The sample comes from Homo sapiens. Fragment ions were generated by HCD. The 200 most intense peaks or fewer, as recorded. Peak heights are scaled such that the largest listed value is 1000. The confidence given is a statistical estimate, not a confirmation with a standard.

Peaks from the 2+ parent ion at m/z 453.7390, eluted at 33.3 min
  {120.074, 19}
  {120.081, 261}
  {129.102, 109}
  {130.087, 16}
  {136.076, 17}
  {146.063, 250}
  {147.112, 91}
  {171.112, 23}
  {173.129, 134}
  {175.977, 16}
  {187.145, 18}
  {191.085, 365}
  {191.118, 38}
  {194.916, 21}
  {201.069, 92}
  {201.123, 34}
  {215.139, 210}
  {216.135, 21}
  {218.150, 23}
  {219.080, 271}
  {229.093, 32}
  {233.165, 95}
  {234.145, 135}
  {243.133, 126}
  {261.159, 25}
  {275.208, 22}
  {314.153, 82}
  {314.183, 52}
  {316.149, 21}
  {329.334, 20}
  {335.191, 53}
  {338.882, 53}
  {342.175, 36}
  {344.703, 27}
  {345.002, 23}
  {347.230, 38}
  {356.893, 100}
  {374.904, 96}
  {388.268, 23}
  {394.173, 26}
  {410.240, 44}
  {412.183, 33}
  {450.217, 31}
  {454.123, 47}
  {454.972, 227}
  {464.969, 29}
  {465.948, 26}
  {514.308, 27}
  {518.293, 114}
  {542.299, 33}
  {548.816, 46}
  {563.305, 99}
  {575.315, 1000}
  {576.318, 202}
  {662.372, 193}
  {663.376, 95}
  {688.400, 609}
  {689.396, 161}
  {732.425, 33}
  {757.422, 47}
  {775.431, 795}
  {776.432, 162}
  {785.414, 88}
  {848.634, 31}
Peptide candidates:
1) MSIGGNLSK (almost certain, 99%)
Modifications: none
Monoisotopic mass: 905.4641 Da
Error: -0.7 ppm
Share of listed intensity explained: 61%
Bond coverage: 7 of 8
Protein's organism: Homo sapiens
Labelled peaks:
129.102,y1-H2O
130.087,y1-NH3
147.112,y1
171.112,internal IG
173.129,internal SI-CO
191.085,a2
201.069,b2-H2O
201.123,internal SI
216.135,y2-H2O
219.080,b2
229.093,internal GGN
234.145,y2
314.153,b3-H2O
342.175,internal IGGN
344.703,y7++
347.230,y3
518.293,y5
575.315,y6
576.318,y6 13C
688.400,y7
757.422,y8-H2O
775.431,y8
776.432,y8 13C